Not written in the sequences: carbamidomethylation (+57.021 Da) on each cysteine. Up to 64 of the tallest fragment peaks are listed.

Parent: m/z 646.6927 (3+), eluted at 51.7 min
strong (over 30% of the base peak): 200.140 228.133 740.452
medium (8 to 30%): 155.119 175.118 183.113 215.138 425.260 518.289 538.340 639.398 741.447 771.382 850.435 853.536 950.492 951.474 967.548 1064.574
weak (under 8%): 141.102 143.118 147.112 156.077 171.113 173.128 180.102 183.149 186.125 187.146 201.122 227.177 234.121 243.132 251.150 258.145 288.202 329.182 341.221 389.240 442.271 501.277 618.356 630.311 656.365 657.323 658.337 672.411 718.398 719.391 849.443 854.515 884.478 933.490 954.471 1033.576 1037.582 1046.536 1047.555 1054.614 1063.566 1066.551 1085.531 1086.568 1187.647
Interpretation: KVEGLEDLSNLTTLHLR [confident]
Modified residues: none
Formula: C84H144N24O28
Calculated mass: 1937.0582 Da
Organism: Homo sapiens
Measured neutral mass: 1937.056 Da
Order not fixed by the main ion series: K1-E6, S9-N10
Fragment assignments:
y1	175.12
y2	288.20
int. NLT	329.18
y3	425.26
y4	538.34
y5	639.40
b6	656.37
y6	740.45
b7	771.38
y7	853.54
b8	884.48
b9-NH3	954.47
y9-NH3	1037.58
y9	1054.61
b10	1085.53
Further peaks fit a co-eluting peptide: NILTMTVELEK (2+, m/z 645.85): y1 147.11, b2 228.13, b3 341.22, y3 389.24, y6 718.40, y7 849.44, y8 950.49, y9 1063.57

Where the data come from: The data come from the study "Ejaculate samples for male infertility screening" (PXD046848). Taxon: Homo sapiens. Recorded for this sample: material: spermatozoa; clinical group: healthy normozoospermic fertile. The protease used was trypsin. Source instrument: Q Exactive HF.